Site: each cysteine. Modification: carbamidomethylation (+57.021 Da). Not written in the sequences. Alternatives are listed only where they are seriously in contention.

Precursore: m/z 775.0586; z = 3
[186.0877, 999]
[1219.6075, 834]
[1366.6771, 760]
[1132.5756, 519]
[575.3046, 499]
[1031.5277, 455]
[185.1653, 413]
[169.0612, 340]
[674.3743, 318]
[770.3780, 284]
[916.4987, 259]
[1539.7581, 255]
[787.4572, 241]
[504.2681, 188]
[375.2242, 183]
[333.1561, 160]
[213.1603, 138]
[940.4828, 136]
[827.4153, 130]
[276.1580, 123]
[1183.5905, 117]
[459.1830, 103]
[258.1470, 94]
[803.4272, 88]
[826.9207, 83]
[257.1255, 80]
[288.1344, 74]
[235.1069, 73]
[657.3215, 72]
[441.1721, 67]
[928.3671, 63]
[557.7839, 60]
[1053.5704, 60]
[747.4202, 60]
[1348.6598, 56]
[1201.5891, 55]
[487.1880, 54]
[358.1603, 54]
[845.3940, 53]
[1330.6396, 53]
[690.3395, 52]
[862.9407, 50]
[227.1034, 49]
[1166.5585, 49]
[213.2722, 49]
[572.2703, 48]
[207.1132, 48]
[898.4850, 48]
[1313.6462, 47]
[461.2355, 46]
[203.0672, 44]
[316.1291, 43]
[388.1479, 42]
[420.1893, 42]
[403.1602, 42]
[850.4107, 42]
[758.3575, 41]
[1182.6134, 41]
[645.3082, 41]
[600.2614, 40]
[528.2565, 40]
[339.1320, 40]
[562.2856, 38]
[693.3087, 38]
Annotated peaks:
m/z 276.1580: y2
m/z 461.2355: y4
m/z 562.2856: y5
m/z 690.3395: y6
m/z 803.4272: y7
m/z 940.4828: y8
m/z 1053.5704: y9
m/z 1182.6134: y10
m/z 1313.6462: y11
m/z 657.3215: y11++
m/z 1539.7581: y13
m/z 770.3780: y13++
m/z 826.9207: y14++
m/z 213.1603: b2
m/z 258.1470: y2-H2O
m/z 1366.6771: b13-NH3
m/z 185.1653: a2
m/z 257.1255: internal GQA
m/z 388.1479: internal SDGQ
m/z 487.1880: internal PEME
m/z 827.4153: y14++ isotope
Possible sequences:
  LVSDGQALPEMEIHLQTNAEK (confidence 0.99)
Elemental formula: C99H163N27O35S
Theoretical neutral mass: 2322.1526 Da
Precursor mass error: +0.6 ppm
Cleavages seen: 12 of 20
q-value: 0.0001
From protein: Heat shock protein 75 kDa, mitochondrial (TRAP1, Q12931)
Position in protein: 131-151
Protein's organism: Homo sapiens

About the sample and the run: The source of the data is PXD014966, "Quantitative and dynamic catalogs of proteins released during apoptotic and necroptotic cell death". Sample source (organism): Homo sapiens. Recorded for this sample: time: 7 h; method: label-free. Digestion: trypsin. Fragmentation was carried out by HCD.